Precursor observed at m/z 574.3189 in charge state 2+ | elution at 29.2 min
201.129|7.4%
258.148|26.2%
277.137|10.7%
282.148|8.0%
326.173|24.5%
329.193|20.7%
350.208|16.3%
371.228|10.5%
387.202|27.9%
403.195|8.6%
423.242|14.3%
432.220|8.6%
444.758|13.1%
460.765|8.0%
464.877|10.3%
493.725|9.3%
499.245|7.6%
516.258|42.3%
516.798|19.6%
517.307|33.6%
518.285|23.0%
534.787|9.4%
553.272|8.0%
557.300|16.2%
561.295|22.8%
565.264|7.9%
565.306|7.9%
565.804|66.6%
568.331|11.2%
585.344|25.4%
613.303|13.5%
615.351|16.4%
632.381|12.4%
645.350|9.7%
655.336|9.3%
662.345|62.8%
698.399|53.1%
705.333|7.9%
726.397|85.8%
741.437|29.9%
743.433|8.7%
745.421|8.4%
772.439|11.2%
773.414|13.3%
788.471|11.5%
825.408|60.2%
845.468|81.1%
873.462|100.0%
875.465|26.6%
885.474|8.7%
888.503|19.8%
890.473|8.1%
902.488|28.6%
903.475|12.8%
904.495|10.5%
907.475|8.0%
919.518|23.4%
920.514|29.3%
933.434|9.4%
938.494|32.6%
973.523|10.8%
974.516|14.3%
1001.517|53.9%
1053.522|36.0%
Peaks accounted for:
632.381: y(5)
788.471: y(6)
919.518: y(7)
516.798: y(8)(2+)
516.258: b(4)
613.303: b(5)
726.397: b(6)
873.462: b(7)
1001.517: b(8)
258.148: y(2)-NH3
517.307: y(4)-H2O
615.351: y(5)-NH3
902.488: y(7)-NH3
698.399: a(6)
845.468: a(7)
973.523: a(8)
565.306: prec-H2O(2+)
565.804: prec-NH3(2+)
Call: DIMRPLFQK (prob. 99%)
Theoretical neutral mass: 1146.6219 Da | Error: +1.1 ppm | Explained intensity: 47% | Bonds covered: 8 of 8 | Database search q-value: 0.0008 | Order not shown by the fragments: none

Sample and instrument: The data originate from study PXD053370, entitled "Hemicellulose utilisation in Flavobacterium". Derived from Flavobacterium sp. F52. The sample: strain: DSM2064 (UW101); material: whole cells; medium: minimal A medium with glucose. Digested with trypsin. Source instrument: Orbitrap Fusion.